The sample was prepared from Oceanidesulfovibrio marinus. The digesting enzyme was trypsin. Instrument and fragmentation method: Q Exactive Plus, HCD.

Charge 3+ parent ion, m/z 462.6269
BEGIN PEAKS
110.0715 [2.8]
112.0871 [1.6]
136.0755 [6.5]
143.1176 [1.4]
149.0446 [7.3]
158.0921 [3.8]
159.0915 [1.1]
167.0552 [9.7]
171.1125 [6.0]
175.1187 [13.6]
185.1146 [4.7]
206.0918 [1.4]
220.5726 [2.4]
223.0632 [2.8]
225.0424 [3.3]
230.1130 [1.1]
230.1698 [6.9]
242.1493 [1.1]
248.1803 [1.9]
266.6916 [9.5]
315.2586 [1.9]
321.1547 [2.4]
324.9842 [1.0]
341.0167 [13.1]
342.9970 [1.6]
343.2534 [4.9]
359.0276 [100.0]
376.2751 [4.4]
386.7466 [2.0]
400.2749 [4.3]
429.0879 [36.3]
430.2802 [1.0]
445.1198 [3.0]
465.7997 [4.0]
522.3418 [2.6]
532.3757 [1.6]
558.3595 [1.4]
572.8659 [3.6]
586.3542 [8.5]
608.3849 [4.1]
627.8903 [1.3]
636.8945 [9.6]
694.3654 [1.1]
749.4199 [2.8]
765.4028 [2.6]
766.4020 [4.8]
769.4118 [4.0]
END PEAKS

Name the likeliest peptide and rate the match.
LGATLAIVDK(+229.16)R
Conf.: firm

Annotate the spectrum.
imm(R-NH3) at 112.09, a2 at 143.12, y1-NH3 at 158.09, b2 at 171.11, y1 at 175.12, intact tag at 230.17, b3 at 242.15, y2^2+ at 266.69, y5^2+ at 430.28, y6^2+ at 465.80, y7^2+ at 522.34, y2 at 532.38, y8^2+ at 572.87, y9^2+ at 608.38, y10-H2O^2+ at 627.89, y10^2+ at 636.89

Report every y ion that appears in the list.
y1, y2, y5, y6, y7, y8, y9 and y10.

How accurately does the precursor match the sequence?
Using the theoretical m/z of 462.6274, one obtains an error of -1.2 ppm.

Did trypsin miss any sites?
1, after K10.